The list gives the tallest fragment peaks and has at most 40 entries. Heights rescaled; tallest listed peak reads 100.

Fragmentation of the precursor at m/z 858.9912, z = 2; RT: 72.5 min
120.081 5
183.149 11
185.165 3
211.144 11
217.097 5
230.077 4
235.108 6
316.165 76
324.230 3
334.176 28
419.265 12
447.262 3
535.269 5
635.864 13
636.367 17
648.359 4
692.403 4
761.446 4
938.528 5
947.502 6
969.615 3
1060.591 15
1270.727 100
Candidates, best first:
1. FSVIPILADILSDSVK (confidence 99%)
Modifications: none
Chemical formula: C80H133N17O24
Intensity explained: 97%
Backbone bonds with an ion: 8 of 15
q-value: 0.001
Measured neutral mass: 1715.968 Da
Annotated peaks: immonium F (120.081), IP-CO internal (183.149), IP internal (211.144), b2-H2O (217.097), b2 (235.108), b3-H2O (316.165), IPI internal (324.230), b3 (334.176), a4 (419.265), b4 (447.262), y5 (535.269), y12^2+ (635.864), y12^2+ isotope (636.367), y6 (648.359), y13^2+ (692.403), y7 (761.446), b9-H2O (938.528), y9 (947.502), y10 (1060.591), y12 (1270.727)

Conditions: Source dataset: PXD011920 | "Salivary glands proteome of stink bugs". Experimental condition: material: salivary glands (mature females); extract: soluble protein, trypsin digest. The digesting enzyme was trypsin. What were the spectra measured on? Q Exactive Plus.